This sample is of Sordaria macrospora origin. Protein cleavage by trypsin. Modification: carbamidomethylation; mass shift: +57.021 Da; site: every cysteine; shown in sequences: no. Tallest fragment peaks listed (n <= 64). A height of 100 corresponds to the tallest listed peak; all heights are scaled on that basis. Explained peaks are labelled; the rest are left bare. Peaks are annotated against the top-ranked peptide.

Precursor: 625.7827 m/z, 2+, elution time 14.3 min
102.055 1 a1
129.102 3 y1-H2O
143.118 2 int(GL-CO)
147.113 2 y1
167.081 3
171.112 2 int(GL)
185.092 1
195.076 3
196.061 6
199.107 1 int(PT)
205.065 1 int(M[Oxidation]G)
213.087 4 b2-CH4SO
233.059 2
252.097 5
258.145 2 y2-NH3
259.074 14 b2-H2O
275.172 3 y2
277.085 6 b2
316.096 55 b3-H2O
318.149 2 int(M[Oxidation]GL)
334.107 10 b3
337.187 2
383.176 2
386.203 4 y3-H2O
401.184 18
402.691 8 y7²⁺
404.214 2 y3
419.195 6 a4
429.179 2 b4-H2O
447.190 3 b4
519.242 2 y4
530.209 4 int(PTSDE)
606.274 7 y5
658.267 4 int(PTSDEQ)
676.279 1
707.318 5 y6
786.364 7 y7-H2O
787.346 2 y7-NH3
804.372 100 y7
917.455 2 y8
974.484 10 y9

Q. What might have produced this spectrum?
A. EM[Oxidation]GLPTSDEQK
How sure: 0.99
Competing matches: none found

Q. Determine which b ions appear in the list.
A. b2, b3 and b4.

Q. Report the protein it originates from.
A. Nuclear movement protein nudC (SMACR_05775, A0A8S8ZL94), residues 159 to 169.

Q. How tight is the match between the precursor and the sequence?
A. The expected m/z is 625.7821, making the error +1.0 ppm.